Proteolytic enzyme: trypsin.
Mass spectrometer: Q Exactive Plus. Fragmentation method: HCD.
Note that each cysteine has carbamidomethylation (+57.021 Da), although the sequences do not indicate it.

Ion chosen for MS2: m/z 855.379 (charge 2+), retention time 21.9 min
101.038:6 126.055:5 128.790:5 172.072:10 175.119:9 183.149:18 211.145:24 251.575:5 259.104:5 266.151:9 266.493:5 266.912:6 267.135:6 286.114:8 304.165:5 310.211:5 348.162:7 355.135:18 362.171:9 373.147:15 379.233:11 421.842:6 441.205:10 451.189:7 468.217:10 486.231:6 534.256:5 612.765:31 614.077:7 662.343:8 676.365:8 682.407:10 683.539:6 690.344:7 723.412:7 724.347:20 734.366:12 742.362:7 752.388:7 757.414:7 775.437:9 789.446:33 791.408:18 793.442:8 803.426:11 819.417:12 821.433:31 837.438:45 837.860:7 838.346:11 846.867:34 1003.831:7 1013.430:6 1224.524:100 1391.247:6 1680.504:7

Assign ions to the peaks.
175.12 [y1 +R], 304.17 [y2 +E], 1013.43 [y8], 1224.52 [y10 +PN], 612.77 [y10++], 172.07 [b2 +NG], 286.11 [b3 +N], 373.15 [b4 +S], 486.23 [b5 +L], 355.14 [b4-H2O], 468.22 [b5-H2O], 846.87 [precursor-NH3++], 259.10 [int(GNS)]

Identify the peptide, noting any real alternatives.
NGNSLPNGHQEEEER
How sure: firm, 99%